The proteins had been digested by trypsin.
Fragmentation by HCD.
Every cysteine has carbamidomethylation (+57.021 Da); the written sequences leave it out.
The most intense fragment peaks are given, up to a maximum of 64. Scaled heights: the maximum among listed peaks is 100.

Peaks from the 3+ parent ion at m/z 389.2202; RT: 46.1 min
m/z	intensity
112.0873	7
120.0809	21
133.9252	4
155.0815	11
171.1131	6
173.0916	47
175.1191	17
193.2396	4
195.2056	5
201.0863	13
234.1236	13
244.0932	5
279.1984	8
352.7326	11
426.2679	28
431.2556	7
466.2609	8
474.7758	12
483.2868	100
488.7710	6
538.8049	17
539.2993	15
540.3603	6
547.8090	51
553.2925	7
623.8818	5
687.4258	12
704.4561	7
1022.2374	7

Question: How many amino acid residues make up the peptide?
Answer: Its length is 9 residues.

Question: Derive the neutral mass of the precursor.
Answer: 1164.639 Da, obtained as 3 × (m/z − 1.00728).

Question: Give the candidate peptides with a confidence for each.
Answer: AENFFILRR, probability 99%

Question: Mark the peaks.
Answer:
175.12,y1 +R
279.20,y4^2 +ILR
704.46,y5 +F
352.73,y5^2
426.27,y6^2 +F
483.29,y7^2 +N
547.81,y8^2 +E
201.09,b2 +AE
540.36,y4-NH3
687.43,y5-NH3
474.78,y7-NH3^2
538.80,y8-H2O^2
539.30,y8-NH3^2
173.09,a2
244.09,EN internal
112.09,imm(R-NH3)
120.08,imm(F)

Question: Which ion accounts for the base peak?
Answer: That peak, m/z 483.2868, is y7^2: the last 7 residues (NFFILRR), charge 2+.